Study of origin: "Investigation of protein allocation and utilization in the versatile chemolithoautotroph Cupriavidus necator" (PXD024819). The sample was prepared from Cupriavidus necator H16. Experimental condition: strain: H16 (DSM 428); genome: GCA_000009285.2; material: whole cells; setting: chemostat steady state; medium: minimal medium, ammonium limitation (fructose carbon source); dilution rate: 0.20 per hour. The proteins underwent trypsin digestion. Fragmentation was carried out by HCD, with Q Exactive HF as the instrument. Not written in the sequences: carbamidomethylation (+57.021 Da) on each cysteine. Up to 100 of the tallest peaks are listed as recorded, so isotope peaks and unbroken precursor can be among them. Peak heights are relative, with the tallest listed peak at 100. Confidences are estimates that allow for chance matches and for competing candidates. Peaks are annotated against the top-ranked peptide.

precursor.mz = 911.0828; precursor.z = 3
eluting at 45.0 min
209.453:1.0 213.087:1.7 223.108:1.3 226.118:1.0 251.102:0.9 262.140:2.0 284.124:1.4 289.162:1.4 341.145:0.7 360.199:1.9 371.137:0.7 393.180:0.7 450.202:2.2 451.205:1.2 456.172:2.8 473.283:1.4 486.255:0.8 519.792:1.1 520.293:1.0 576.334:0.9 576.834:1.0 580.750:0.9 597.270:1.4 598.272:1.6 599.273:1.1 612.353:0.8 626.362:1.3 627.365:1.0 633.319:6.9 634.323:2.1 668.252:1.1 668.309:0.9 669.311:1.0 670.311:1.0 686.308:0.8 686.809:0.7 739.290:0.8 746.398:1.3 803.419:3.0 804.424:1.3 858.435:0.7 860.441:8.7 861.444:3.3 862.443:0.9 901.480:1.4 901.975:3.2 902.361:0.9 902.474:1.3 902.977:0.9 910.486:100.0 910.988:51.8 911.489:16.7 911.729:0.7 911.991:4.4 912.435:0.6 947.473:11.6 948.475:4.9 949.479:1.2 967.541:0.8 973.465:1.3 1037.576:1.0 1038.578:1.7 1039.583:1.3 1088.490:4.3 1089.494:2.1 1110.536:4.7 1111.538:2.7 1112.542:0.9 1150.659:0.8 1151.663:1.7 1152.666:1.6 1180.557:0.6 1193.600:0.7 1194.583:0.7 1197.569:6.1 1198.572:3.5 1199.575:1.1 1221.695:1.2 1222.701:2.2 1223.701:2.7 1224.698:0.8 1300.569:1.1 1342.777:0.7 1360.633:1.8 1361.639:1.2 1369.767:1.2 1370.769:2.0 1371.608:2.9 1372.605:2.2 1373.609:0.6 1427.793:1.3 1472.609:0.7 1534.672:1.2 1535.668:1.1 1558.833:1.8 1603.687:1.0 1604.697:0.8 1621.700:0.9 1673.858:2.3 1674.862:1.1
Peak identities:
int(DP) 213.09
int(YS-CO) 223.11
int(PQ) 226.12
int(YS) 251.10
int(PDA) 284.12
y2 289.16
int(PQD) 341.15
y3 360.20
int(PQDD) 456.17
y4 473.28
b4 486.26
b5 633.32
b5 isotope 634.32
int(PQDDPD) 668.25
b12 2+ 686.31
b12 2+ isotope 686.81
y6 746.40
y7 803.42
y7 isotope 804.42
b7 858.44
y8 860.44
y8 isotope 861.44
y8 2nd isotope 862.44
y9 947.47
y9 isotope 948.48
y9 2nd isotope 949.48
b8 973.47
b9 1088.49
b9 isotope 1089.49
y10 1110.54
y10 isotope 1111.54
y10 2nd isotope 1112.54
y11 1197.57
y11 isotope 1198.57
y11 2nd isotope 1199.58
b11 1300.57
y12 1360.63
y12 isotope 1361.64
b12 1371.61
b12 isotope 1372.61
b12 2nd isotope 1373.61
b13 1534.67
b13 isotope 1535.67
b14-H2O 1603.69
b14-H2O isotope 1604.70
b14 1621.70
Peptide call: KLEDFPQDDPDAYSYSGGLCLANR (secure)
Modifications: only the fixed ones
Precursor error: +1.2 ppm
Cleavages seen: 16 of 23
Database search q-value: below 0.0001
Organism: Cupriavidus necator
Precursor neutral mass: 2730.227 Da
Order taken from the database: K1-D4, P6-Q7, P10-D11, L19-C20, N23-R24